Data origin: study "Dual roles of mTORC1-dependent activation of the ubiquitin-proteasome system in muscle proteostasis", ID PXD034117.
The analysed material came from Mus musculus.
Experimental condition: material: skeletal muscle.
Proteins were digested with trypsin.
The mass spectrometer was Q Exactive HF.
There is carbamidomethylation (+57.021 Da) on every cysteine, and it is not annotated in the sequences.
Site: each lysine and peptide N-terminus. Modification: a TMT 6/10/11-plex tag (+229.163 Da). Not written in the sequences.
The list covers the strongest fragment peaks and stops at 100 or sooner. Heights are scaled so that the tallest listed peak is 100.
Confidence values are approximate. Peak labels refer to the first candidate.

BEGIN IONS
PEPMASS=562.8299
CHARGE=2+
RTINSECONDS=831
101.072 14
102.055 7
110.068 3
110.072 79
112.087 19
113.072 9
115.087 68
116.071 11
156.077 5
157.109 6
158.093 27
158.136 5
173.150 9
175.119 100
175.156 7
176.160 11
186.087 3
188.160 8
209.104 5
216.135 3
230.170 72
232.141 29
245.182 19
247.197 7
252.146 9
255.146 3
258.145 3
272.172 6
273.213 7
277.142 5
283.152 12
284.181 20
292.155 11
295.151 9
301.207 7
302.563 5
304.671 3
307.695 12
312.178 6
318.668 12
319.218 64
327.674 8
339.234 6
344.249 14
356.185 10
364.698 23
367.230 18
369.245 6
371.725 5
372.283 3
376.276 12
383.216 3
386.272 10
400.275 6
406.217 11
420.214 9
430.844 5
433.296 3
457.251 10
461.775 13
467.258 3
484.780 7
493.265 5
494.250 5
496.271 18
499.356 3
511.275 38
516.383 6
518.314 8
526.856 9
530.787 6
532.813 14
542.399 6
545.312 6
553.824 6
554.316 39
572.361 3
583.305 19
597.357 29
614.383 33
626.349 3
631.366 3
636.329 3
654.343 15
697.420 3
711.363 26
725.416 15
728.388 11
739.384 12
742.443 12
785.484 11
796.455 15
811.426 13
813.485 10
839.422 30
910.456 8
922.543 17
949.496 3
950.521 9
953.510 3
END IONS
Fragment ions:
* 175.119 = y1
* 312.178 = y2
* 383.216 = y3
* 511.275 = y4
* 739.384 = y6
* 386.272 = b1
* 499.356 = b2
* 614.383 = b3
* 742.443 = b4
* 371.725 = b4(2+)
* 813.485 = b5
* 157.109 = y1-H2O
* 158.093 = y1-NH3
* 295.151 = y2-NH3
* 493.265 = y4-H2O
* 494.250 = y4-NH3
* 597.357 = b3-NH3
* 725.416 = b4-NH3
* 796.455 = b5-NH3
* 467.258 = b6-NH3(2+)
* 785.484 = a5
* 553.824 = p-H2O(2+)
* 554.316 = p-NH3(2+)
* 101.072 = imm Q
* 110.072 = imm H
* 112.087 = imm R-NH3
* 230.170 = tag ion
Best hit: RLDQAHR
P(correct): 0.99
Formula: C44[13C]4H82N17[15N]O13
Protein: Required for excision 1-B domain-containing protein (Rex1bd, Q9CYZ6)
Location: 49-55
Species: Mus musculus
Measured neutral mass: 1123.645 Da
Residues the ladder does not order: none